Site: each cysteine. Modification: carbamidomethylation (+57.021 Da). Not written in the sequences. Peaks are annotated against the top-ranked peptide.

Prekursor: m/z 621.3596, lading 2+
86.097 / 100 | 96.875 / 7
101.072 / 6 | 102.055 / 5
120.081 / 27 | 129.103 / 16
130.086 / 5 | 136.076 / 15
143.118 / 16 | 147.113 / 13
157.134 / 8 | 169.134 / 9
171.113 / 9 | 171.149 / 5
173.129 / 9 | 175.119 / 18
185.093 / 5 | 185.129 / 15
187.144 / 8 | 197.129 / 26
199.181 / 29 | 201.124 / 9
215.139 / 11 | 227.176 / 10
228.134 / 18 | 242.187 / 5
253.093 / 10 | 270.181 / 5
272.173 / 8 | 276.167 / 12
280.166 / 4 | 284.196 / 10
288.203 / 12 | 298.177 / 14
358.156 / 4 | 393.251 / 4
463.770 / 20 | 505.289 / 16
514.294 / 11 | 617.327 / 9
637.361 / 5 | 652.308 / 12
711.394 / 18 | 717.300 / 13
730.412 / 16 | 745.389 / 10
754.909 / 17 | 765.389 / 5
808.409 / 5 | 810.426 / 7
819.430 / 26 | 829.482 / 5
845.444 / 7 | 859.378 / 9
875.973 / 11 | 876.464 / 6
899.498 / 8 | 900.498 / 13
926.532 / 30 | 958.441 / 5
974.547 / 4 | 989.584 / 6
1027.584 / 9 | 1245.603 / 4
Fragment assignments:
86.097  imm(L/I)
926.532  y8
197.129  b2-H2O
463.770  y8 2+
175.119  y1
505.289  y9-H2O 2+
730.412  y6
298.177  b3-H2O
215.139  b2
514.294  y9 2+
617.327  y5
1027.584  y9
187.144  a2
829.482  y7
102.055  imm(E)
Rank 1: ITTPVIEALER (confident)
Precursor mass error: +1.6 ppm; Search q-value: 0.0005; Stretches of unproven order: I1-T2, E7-E10

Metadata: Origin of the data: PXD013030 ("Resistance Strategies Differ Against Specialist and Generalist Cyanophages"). Sample conditions: organism: Synechococcus; treatment: cyanophage infection. The sample was digested using trypsin. Data were collected with HCD fragmentation on Q Exactive.